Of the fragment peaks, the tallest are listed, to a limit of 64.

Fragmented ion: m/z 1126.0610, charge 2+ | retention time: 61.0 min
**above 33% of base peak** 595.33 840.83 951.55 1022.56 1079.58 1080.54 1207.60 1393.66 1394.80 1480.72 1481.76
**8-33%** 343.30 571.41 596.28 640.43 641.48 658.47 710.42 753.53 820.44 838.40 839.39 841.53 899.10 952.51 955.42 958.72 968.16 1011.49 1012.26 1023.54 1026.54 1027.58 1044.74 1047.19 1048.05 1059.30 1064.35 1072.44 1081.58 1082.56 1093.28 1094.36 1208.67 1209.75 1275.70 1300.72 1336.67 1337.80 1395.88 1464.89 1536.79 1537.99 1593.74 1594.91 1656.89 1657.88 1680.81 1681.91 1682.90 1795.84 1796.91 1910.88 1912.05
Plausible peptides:
1. [+57.0215]-TALLDSLSGEKGALQDYQER	0.75
Precursor neutral mass: 2250.107 Da
Ions assigned:
595.33 → y4
710.42 → y5
838.40 → y6
951.55 → y7
1022.56 → y8
1079.58 → y9
1207.60 → y10
1336.67 → y11
1393.66 → y12
1480.72 → y13
1593.74 → y14
1680.81 → y15
840.83 → y15++
1795.84 → y16
1011.49 → y18++
1047.19 → y19++
343.30 → b3
571.41 → b5
658.47 → b6
1300.72 → b13
1656.89 → b16
820.44 → y6-H2O
640.43 → b6-H2O
753.53 → b7-H2O
1026.54 → b10-H2O
596.28 → y4 isotope
641.48 → b6-H2O isotope
839.39 → y6 isotope
952.51 → y7 isotope
1023.54 → y8 isotope
1080.54 → y9 isotope
1208.67 → y10 isotope
1337.80 → y11 isotope
1394.80 → y12 isotope
1481.76 → y13 isotope
1594.91 → y14 isotope
1657.88 → b16 isotope
1681.91 → y15 isotope
1796.91 → y16 isotope

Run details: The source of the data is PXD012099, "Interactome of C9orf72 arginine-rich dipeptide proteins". Source organism: Drosophila melanogaster. The study identifies in vivo interaction partners of the toxic C9orf72 arginine-rich dipeptide repeat proteins (polyGR, polyPR) in adult Drosophila neurons. Tagged dipeptide proteins were expressed in adult neurons and purified by tandem affinity purification for LC-MS/MS, with polyGA as negative control and three independent replicates. Conditions of this sample: material: brain (adult neurons); genotype: elavGS-driven polyPR (90-100 repeats) with GSTAP tag; treatment: bait: polyPR; extract: tandem affinity purification (GSTAP). The enzyme used for digestion was trypsin. Mass spectrometer LTQ Orbitrap Velos, fragmentation CID. MS2 resolution: low (0.5 m/z tolerance).